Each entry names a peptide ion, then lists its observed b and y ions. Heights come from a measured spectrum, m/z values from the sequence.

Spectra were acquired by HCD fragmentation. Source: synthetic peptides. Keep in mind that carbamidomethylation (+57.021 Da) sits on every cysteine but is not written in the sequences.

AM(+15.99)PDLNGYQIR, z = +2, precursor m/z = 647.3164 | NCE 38
175.119 29 y1
219.080 18 b2
288.203 7 y2
416.262 8 y3
538.280 5 y9^2
579.325 7 y4
636.346 34 y5
750.389 40 y6
863.473 73 y7
978.500 31 y8
1075.553 100 y9

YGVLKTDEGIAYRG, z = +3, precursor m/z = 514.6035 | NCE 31
221.092 27 b2
232.140 3 y2
233.624 4 y4^2
290.166 3 y5^2
320.160 11 b3
389.211 9 b7^2
395.204 26 y3
433.245 3 b4
466.241 100 y4
555.283 31 y10^2
579.325 10 y5
611.825 29 y11^2
636.346 25 y6
661.359 18 y12^2
689.870 81 y13^2
765.389 10 y7
777.414 9 b7
880.416 10 y8
906.457 2 b8
963.478 26 b9
981.464 28 y9
1109.559 6 y10

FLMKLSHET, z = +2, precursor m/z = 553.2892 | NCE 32
120.066 9 y1
249.108 6 y2
261.160 81 b2
357.693 6 y6^2
386.167 29 y3
392.200 5 b3
423.213 17 y7^2
429.239 32 b7^2
473.199 30 y4
479.755 36 y8^2
493.760 28 b8^2
520.295 3 b4
586.283 33 y5
633.379 8 b5
714.378 58 y6
720.411 9 b6
845.419 100 y7
857.470 19 b7
958.503 14 y8

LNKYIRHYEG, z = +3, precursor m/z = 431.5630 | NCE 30
205.082 8 y2
228.134 19 b2
356.229 4 b3
368.145 11 y3
387.698 2 y6^2
394.742 2 b6^2
463.272 68 b7^2
469.230 15 y7^2
505.204 8 y4
519.293 7 b4
533.277 61 y8^2
544.804 32 b8^2
590.299 100 y9^2
609.325 7 b9^2
632.377 15 b5
661.305 23 y5
774.389 50 y6
788.478 4 b6
925.537 5 b7
937.453 66 y7